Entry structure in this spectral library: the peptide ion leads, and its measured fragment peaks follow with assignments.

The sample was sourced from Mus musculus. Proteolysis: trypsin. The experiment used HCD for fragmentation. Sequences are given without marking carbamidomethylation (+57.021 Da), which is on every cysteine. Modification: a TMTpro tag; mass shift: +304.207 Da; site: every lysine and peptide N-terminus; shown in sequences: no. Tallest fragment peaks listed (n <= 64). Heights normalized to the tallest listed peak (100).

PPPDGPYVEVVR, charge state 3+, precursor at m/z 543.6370
352.314/100.0
305.214/39.6 intact tag
601.366/20.8 y5+
502.298/19.8 y4+
768.420/17.7 b5+
764.429/16.4 y6+
187.640/15.6
918.505/11.6 y8+
355.203/11.0
451.320/10.2
410.237/10.2
463.284/9.5
711.398/9.5 b4+
175.119/8.6 y1+
136.076/7.9 immonium Y
373.255/7.5 y3+
1131.584/6.9 y10+ M+1
201.637/6.9
861.483/6.9 y7+
537.283/6.8
353.195/6.6
233.129/6.2
566.348/6.0
1033.528/5.9 y9+
1130.583/5.7 y10+
531.281/5.6
402.268/5.5 b1+
707.370/4.9
235.144/4.1
430.690/3.9
513.315/3.8
388.288/3.7
361.187/3.7
931.411/3.5
155.082/3.3
120.081/3.2
578.330/3.2
452.210/3.0
274.188/3.0 y2+
250.164/2.9
508.239/2.9
443.234/2.9
261.124/2.8
531.384/2.7
257.161/2.5 y2-NH3+
231.098/2.5
525.277/2.4
750.466/2.4
310.140/2.4 internal-PPD
431.746/2.4
1112.575/2.4 y10-H2O+
352.295/2.3
366.169/2.3
788.442/2.3
292.139/2.2
339.212/2.2
580.262/2.1
323.226/2.1
677.414/2.1
349.304/2.1
679.428/2.1
379.198/2.1
580.365/2.0
385.184/2.0
Posterior probability: 0.99